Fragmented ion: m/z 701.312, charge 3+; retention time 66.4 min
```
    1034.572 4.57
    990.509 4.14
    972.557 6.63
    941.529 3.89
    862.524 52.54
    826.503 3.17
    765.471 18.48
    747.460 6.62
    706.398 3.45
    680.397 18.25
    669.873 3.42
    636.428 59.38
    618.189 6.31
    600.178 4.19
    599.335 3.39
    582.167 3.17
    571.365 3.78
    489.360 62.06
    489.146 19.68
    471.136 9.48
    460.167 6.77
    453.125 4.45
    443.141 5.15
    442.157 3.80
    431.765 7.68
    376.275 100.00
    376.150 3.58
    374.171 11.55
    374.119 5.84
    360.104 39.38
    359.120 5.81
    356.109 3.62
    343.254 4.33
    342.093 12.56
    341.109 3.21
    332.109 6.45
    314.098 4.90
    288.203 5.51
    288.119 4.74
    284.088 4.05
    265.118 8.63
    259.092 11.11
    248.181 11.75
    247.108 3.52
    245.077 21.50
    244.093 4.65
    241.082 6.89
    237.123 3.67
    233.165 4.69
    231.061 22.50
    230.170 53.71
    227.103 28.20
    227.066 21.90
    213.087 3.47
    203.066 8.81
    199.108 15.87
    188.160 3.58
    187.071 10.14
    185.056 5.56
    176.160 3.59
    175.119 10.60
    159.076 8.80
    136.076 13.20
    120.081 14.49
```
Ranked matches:
  (ac)-SDDEEYTGEGDPEFIK(tmt) - secure, 99%
Modifications: acetylation on the N-terminus and a TMT 6/10/11-plex tag on K16; Formula: C88[13C]4H133N18[15N]O37; Calculated monoisotopic mass: 2100.9214 Da; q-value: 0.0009; Measured neutral mass: 2100.914 Da; Stretches of unproven order: S1-D2, Y6-E9, G10-D11
Identified fragments: y1 376.275; y2 489.360; y3 636.428; tag ion 230.170; y5 862.524; b3 360.104; int. PE 227.103; int. DD 231.061; b2-H2O 227.066; b2 245.077; b4 489.146; y4 765.471; int. PE-CO 199.108; imm. F 120.081; imm. Y 136.076; b3-H2O 342.093; int. PEF 374.171; int. EE 259.092; int. GE 187.071; b4-H2O 471.136; int. DD-CO 203.066; int. TG 159.076; int. YT 265.118; y5²⁺ 431.765; int. EE-H2O 241.082; y4-H2O 747.460; a3 332.109; b5 618.189; int. DEE 374.119; int. GEGD 359.120; int. TGE 288.119; int. GEG 244.093; y7 1034.572; b5-H2O 600.178; int. YT-CO 237.123; int. DEE-H2O 356.109; int. YT-H2O 247.108; int. DP 213.087

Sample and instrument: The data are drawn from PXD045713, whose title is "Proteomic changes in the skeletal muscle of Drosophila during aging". The sample material stems from Drosophila melanogaster. Experimental condition: run type: fraction series; strain: w1118; material: thorax (skeletal muscle), male; mixed conditions: age 1 week and 8 weeks; fraction: 13. Proteolysis was carried out with trypsin. Which instrument and fragmentation? Orbitrap Fusion and HCD.